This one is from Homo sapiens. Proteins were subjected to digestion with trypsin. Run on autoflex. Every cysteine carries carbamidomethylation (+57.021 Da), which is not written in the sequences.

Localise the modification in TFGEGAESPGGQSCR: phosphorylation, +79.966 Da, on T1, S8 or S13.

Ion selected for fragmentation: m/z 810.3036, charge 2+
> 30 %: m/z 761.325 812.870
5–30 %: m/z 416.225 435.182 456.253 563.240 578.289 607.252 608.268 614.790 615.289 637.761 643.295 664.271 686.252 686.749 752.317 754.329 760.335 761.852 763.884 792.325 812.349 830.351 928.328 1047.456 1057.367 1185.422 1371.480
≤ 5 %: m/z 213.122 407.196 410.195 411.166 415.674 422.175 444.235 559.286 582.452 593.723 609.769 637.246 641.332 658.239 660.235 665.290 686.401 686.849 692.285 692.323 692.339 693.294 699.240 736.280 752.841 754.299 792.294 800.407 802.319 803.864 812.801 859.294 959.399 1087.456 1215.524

Localized to S8: TFGEGAES[Phospho]PGGQSCR. Agreement with y3 at 422.175, y5 at 607.252 and y6 at 664.271 is found for S8 but not for S13. S8, not T1, is consistent with y13^2+ at 686.252, y8 at 928.328 and y9 at 1057.367.

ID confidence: near certain, 99%
Explained peaks: y7 = 761.325, y13^2+ isotope = 686.749, y13^2+ = 686.252, y8 = 928.328, y9 = 1057.367, y5 = 607.252, b4 = 435.182, y13 = 1371.480, y6 = 664.271, y11 = 1185.422, b6 = 563.240, y8-98 = 830.351, y9-98 = 959.399, y11-98 = 1087.456, y8-98^2+ = 415.674, y13-98^2+ = 637.246, b7 = 692.285, y3 = 422.175, b8 = 859.294